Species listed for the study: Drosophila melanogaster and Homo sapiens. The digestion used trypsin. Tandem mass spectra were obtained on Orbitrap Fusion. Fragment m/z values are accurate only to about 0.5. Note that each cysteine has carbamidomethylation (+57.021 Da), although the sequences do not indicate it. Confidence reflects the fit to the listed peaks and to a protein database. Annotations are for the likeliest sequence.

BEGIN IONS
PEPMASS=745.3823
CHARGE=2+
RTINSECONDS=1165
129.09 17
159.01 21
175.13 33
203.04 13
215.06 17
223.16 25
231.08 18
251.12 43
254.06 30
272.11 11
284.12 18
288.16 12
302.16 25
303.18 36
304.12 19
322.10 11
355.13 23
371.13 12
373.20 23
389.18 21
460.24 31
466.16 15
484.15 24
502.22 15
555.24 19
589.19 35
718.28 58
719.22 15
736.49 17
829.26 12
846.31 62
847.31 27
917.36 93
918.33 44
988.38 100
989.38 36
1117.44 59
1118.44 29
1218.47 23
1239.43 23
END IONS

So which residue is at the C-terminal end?
Arginine [R].

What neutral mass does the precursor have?
M = (m/z − 1.00728) × 2 = 1488.750 Da.

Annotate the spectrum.
159.01 [b_2]; 175.13 [y_1]; 254.06 [b_3-18]; 272.11 [b_3]; 288.16 [y_2]; 355.13 [b_4-18]; 371.13 [y_3-18]; 373.20 [b_4]; 389.18 [y_3]; 460.24 [y_4]; 484.15 [b_5-18]; 502.22 [b_5]; 555.24 [b_6-18]; 589.19 [y_5]; 718.28 [y_6]; 719.22 [y_6+i]; 736.49 [p-18^2]; 829.26 [y_7-17]; 846.31 [y_7]; 847.31 [y_7+i]; 917.36 [y_8]; 918.33 [y_8+i]; 988.38 [y_9]; 989.38 [y_9+i]; 1117.44 [y_10]; 1118.44 [y_10+i]; 1218.47 [y_11]

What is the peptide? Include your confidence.
ASLTEAAQEEATIR (confidence 90%)

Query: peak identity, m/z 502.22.
Identity of m/z 502.22: b_5 - the first 5 residues (ASLTE), charge 1+.

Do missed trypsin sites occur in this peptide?
No.

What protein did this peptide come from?
SAGA-associated factor 29kDa (Sgf29, Q9W2I4, Drosophila melanogaster), residues 57 to 70; it is shared, with other genes numbering 1.

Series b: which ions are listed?
b2, b3, b4 and b5.